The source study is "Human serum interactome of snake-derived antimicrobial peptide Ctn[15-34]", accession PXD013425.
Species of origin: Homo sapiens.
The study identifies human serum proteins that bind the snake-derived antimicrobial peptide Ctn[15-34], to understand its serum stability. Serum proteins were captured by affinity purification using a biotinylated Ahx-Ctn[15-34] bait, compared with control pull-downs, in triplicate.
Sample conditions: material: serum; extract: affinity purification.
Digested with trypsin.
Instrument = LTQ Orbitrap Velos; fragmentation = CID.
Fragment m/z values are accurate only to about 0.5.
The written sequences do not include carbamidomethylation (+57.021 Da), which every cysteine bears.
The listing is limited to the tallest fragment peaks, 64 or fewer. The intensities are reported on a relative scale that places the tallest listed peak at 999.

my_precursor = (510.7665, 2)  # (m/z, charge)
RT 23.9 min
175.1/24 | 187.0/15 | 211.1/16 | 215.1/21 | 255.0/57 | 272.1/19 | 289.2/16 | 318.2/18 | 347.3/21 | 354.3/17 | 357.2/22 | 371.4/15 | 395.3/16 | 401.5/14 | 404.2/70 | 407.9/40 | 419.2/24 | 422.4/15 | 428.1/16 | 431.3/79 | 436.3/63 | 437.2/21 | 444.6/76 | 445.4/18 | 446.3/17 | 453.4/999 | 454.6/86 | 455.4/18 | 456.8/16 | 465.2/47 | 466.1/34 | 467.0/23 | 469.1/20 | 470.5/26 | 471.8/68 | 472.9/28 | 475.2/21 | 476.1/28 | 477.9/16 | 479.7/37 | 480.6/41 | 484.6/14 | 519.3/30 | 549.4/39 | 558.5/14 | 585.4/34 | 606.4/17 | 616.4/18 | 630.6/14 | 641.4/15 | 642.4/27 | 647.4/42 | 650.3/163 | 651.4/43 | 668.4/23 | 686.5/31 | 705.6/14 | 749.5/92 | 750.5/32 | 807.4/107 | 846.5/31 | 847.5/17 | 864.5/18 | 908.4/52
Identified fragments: y(1) at 175.1 | y(3) at 436.3 | y(4) at 549.4 | y(5) at 650.3 | y(6) at 749.5 | y(7)^2 at 453.4 | b(5) at 585.4 | b(6) at 686.5 | b(7) at 846.5 | y(3)-NH3 at 419.2 | b(6)-H2O at 668.4 | y(3) 13C at 437.2 | y(5) 13C at 651.4 | y(6) 13C at 750.5 | b(7) 13C at 847.5
Rank 1: DRVTITCR, 99%
PTMs: only the fixed ones | Elemental formula: C40H73N15O14S | Calculated monoisotopic mass: 1019.5182 Da | Bonds covered: 7 of 7 | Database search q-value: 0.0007